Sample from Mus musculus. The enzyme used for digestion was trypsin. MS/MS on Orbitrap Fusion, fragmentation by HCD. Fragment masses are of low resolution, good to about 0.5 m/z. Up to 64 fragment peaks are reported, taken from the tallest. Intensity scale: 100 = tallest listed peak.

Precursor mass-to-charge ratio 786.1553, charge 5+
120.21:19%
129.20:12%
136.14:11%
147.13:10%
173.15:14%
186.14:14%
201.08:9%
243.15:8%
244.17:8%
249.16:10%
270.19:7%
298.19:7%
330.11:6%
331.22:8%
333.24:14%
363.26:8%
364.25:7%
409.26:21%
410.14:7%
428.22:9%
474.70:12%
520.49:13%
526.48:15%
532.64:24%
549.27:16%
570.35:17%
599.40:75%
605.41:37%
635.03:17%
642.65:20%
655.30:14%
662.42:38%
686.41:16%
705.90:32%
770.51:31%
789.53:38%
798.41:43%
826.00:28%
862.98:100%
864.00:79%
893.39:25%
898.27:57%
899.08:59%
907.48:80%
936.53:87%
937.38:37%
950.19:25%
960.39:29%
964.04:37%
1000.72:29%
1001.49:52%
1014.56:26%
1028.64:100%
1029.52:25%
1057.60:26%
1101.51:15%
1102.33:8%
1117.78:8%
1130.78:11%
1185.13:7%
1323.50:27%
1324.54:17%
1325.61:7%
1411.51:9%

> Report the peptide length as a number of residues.
A total of 34 residues.

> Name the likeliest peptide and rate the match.
1. SRTPVQDHRSEQSSMSIEFGQESPEHSFAMDFSR, probability 0.99

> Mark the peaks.
120.21: Imm-F; 173.15: b3^2; 409.26: y3; 410.14: y3 13C; 549.27: y9^2; 655.30: y5; 662.42: y11^2; 770.51: y13^2; 798.41: b14^2; 893.39: a8; 907.48: b16^2; 936.53: y16^2; 960.39: y8; 964.04: b17^2; 1028.64: b18^2; 1057.60: y18^2; 1130.78: b20^2; 1323.50: y11; 1324.54: y11 13C

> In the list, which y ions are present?
y3, y5, y8, y9, y11, y13, y16 and y18.

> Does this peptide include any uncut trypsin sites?
2: after R2 and R9.